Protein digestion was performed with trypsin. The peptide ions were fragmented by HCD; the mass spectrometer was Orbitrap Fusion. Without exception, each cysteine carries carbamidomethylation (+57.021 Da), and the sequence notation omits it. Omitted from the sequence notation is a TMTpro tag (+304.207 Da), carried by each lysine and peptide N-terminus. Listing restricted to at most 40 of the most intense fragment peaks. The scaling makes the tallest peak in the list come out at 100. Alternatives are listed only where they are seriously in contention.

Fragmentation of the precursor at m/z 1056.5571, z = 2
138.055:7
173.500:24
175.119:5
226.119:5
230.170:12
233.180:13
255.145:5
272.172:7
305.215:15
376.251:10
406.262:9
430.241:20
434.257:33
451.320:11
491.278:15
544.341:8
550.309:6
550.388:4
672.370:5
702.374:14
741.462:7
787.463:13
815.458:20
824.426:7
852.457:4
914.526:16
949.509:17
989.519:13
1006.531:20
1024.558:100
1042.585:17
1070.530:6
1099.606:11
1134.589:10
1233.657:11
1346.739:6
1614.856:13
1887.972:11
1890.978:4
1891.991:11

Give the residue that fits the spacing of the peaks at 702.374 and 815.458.
The step is 113.084; leucine or isoleucine (L/I) has residue mass 113.084 and matches it.

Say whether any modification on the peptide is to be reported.
Yes, it has oxidation on M12.

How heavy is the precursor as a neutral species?
2111.100 Da, the result of (m/z minus 1.00728) times 2.

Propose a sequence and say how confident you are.
EGPGGIVQGPPM(ox)LEASPR (high, 99%)

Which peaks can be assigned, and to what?
1024.558 parent-CH4SO²⁺, 434.257 b1, 430.241 y4, 1006.531 y10-CH4SO, 815.458 b6, 1042.585 b8, 949.509 y9-CH4SO, 914.526 b7, 491.278 b2, 305.215 cleaved tag, 702.374 b5, 1614.856 y17-CH4SO, 787.463 a6, 1233.657 y12-CH4SO, 1099.606 b9, 1134.589 y11-CH4SO, 406.262 a1, 272.172 y2, 1070.530 y10, 1346.739 y13-CH4SO, 672.370 y6, 175.119 y1, 255.145 y2-NH3, 852.457 y8-CH4SO

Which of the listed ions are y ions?
y1, y2, y4, y6 and y10.

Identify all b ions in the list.
b1, b2, b5, b6, b7, b8 and b9.

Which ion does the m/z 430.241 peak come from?
The signal at m/z 430.241 corresponds to y4, namely the last 4 residues (ASPR), charge 1+.